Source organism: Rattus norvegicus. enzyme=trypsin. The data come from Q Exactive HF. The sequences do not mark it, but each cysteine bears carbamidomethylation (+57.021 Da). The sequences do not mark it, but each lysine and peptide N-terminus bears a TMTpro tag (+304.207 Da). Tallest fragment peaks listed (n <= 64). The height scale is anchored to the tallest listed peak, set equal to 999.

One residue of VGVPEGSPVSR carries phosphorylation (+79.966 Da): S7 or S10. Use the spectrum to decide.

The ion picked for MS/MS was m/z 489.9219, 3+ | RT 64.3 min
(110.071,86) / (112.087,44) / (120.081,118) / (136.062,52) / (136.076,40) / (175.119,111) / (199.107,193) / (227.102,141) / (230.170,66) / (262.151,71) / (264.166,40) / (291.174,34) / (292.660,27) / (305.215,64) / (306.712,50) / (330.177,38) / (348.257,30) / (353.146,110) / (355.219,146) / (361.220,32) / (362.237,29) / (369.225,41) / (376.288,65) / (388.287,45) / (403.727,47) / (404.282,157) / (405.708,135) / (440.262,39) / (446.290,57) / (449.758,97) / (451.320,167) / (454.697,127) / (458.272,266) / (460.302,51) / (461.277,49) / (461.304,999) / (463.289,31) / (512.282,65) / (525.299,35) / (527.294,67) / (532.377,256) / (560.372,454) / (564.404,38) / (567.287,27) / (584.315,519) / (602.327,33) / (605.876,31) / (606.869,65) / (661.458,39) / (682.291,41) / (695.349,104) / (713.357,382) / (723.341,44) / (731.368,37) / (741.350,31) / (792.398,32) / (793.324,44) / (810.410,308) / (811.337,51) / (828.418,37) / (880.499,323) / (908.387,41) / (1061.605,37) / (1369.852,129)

It is S7, and not S10, that fits y2 at 262.151, y3 at 361.220 and y4 at 458.272. The modification is assigned to S7: VGVPEGS[Phospho]PVSR.

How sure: secure
Fragment ions: R-NH3 immonium = 112.087; y1 = 175.119; PE-CO internal = 199.107; PE internal = 227.102; y2 = 262.151; y6-H3PO4++ = 292.660; cleaved tag = 305.215; y3 = 361.220; a1 = 376.288; b1 = 404.282; y8-H3PO4++ = 405.708; y4-H2O = 440.262; y8++ = 454.697; y4 = 458.272; b2 = 461.304; y5-H3PO4 = 527.294; a3 = 532.377; b3 = 560.372; y6-H3PO4 = 584.315; y6 = 682.291; y7-H3PO4 = 713.357; y7-H2O = 793.324; y8-H3PO4 = 810.410; y7 = 811.337; y8 = 908.387